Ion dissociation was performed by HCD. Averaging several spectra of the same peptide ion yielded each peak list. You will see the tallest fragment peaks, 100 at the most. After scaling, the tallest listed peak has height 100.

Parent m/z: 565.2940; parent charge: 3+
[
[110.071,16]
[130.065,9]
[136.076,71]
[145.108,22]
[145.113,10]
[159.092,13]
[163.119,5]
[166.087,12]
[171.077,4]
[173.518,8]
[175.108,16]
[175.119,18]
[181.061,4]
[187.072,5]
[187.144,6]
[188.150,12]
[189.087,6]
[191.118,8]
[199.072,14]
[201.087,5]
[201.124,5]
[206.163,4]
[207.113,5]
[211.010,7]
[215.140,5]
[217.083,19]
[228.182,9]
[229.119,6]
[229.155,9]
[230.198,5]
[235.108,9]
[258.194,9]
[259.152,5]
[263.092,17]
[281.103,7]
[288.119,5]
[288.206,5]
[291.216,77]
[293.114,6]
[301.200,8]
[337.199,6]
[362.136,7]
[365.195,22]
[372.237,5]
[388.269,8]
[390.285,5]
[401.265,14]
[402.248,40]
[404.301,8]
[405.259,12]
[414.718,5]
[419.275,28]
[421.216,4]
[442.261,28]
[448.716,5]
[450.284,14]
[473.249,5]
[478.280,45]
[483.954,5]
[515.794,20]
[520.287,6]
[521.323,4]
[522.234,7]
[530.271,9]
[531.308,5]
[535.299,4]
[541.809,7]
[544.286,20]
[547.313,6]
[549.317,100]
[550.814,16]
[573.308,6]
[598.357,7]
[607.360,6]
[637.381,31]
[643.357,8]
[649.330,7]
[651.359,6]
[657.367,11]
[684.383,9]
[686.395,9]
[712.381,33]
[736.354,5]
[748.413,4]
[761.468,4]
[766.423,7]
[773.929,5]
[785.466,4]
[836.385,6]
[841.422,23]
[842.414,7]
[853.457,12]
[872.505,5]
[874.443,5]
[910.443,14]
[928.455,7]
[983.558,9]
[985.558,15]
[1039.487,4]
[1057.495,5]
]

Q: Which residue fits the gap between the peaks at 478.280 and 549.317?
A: A difference of 71.037 is observed; it matches alanine (A), residue mass 71.037.

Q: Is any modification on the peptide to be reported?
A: The answer is yes: an iTRAQ 4-plex tag on the N-terminus and an iTRAQ 4-plex tag on K12.

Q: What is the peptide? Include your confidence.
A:
* [+144.1021]-GYIAYESEAFQK[+144.1021] [0.99]

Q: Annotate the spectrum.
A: 136.076 Y immonium, 145.108 intact tag, 189.087 ES-CO internal, 199.072 ES-H2O internal, 201.087 EA internal, 207.113 AY-CO internal, 217.083 ES internal, 235.108 AY internal, 288.119 SEA internal, 291.216 y1+, 293.114 YE internal, 337.199 a2+, 365.195 b2+, 401.265 y2-H2O+, 402.248 y2-NH3+, 419.275 y2+, 450.284 a3+, 478.280 b3+, 521.323 a4+, 531.308 b4-H2O+, 549.317 b4+, 637.381 y4+, 684.383 a5+, 712.381 b5+, 748.413 y5-H2O+, 766.423 y5+, 841.422 b6+, 842.414 b6+ iso1, 853.457 y6+, 910.443 b7-H2O+, 928.455 b7+, 1039.487 b8-H2O+, 1057.495 b8+

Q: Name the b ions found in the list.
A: b2, b3, b4, b5, b6, b7 and b8.